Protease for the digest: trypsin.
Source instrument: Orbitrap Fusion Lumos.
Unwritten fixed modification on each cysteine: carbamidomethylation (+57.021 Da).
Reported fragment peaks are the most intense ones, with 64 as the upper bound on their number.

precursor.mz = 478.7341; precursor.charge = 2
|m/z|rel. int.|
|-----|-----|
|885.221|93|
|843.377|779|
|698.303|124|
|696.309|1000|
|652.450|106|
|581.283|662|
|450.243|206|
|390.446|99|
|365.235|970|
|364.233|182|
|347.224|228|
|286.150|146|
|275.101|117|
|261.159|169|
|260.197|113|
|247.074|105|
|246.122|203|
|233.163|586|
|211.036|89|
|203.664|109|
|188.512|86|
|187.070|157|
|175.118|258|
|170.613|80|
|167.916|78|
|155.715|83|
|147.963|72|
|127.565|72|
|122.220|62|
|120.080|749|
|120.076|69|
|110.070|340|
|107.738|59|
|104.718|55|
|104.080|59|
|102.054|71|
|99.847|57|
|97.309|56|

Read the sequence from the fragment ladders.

The precursor has m/z 478.7341 and charge 2+, which gives a neutral mass of 955.454 Da.

y ions, from the C-terminus, starting at water plus a proton (19.018):
y1 175.118: +156.100 = R
y3 450.243: +275.125 = a gap consistent with F + Q, or K + M(+15.99)
y4 581.283: +131.040 = M
y5 696.309: +115.026 = D
y6 843.377: +147.068 = F
From the final y ion to the full peptide (MH+): 113.08 = L/I

These steps get as far as LFDM[275.125]R, leaving the gaps open. L = Leu or Ile.

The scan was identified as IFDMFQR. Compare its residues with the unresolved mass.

275.125 Da is FQ, whose residues add up to 275.127.
Total: 955.459 Da calculated, 955.454 Da from the precursor.

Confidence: confident
Explained peaks: 120.080 Imm-F; 175.118 y1; 233.163 a2; 247.074 internal DM; 261.159 b2; 286.150 y2-NH3; 450.243 y3; 581.283 y4; 696.309 y5; 843.377 y6